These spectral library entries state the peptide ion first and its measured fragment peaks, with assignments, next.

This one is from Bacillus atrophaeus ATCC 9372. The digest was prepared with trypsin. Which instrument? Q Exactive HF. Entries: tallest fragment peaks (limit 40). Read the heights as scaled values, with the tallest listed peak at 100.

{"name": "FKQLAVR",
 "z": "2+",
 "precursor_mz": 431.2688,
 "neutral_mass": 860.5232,
 "ms2": [[70.066, 3], [72.081, 6, "imm V"], [75.000, 3], [84.081, 24, "imm K-NH3"], [86.097, 12, "imm L/I"], [91.058, 5], [98.984, 59], [106.086, 24], [110.072, 4], [120.081, 18, "imm F"], [129.102, 100], [130.086, 3], [147.113, 5], [175.119, 15, "y1"], [208.953, 22], [210.950, 11], [231.148, 4], [249.096, 8], [259.145, 3, "b2-NH3"], [267.109, 4], [276.170, 12, "b2"], [320.919, 4], [336.949, 3], [343.016, 3], [344.975, 6], [345.225, 6, "y3"], [349.222, 4, "y6-NH3^2"], [357.734, 14, "y6^2"], [361.026, 8], [362.182, 3], [404.228, 9, "b3"], [404.716, 3], [407.226, 5], [413.225, 8], [413.722, 8], [422.234, 10], [458.308, 22, "y4"], [568.356, 5], [569.342, 6, "y5-NH3"], [586.367, 57, "y5"]]}
Confidence: 99%